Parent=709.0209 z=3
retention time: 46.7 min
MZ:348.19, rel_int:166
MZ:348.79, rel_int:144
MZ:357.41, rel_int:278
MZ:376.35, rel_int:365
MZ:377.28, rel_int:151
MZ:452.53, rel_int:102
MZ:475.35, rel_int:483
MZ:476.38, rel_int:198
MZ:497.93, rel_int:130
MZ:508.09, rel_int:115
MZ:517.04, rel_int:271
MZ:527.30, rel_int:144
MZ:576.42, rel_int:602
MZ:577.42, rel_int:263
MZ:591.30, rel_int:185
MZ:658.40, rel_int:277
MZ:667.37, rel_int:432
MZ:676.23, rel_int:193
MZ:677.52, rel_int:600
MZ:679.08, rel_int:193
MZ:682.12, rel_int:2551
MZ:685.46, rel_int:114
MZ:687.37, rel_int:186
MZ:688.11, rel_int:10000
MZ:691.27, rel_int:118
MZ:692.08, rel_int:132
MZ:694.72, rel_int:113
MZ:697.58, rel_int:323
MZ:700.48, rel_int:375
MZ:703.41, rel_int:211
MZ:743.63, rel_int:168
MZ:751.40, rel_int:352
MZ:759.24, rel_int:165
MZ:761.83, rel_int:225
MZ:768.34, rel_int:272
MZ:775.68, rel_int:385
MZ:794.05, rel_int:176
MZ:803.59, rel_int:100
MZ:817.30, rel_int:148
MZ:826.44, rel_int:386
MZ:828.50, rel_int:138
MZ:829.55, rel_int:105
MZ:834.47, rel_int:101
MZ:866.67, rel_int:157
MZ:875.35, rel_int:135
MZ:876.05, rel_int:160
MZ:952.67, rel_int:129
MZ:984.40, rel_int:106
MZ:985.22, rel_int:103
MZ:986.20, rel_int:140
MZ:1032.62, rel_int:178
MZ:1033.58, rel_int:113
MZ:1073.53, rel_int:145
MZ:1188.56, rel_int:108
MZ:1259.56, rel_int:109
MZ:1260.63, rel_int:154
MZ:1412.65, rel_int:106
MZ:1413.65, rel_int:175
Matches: {"[TMT6plex]-M[Oxidation]VDENC[Carbamidomethyl]VGFDHTVK[TMT6plex]": "99%"}
PTMs: a TMT 6/10/11-plex tag on the N-terminus, oxidation on M1, carbamidomethylation on C6 and a TMT 6/10/11-plex tag on K14; Backbone bonds with an ion: 6 of 13; From protein: Multifunctional protein CAD (CAD, P27708); Species: Homo sapiens; Precursor neutral mass: 2124.041 Da; Residues whose order the peaks leave open: M1-D3, E4-V7, G8-D10
Peak assignments: y4(2+) 357.41, y1 376.35, y2 475.35, y7(2+) 517.04, y3 576.42, y3+i 577.42, y11(2+) 768.34, b11(2+) 775.68, y7 1032.62, y7+i 1033.58, b10 1412.65

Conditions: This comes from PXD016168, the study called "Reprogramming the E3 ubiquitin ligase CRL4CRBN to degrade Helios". Sample species: Homo sapiens. Sample conditions: run type: fraction series; strain: Jurkat; material: cells; health: T-cell acute lymphoblastic leukemia cell line; time: 4 hours; tmt channels: vehicle (DMSO) x3, ALV1 1 µM, ALV2 1 µM; fraction: 9. The protease here was trypsin. Spectra were acquired by CID fragmentation; the instrument was Orbitrap Fusion Lumos. Low-resolution MS/MS; allow 0.5 m/z on fragment masses.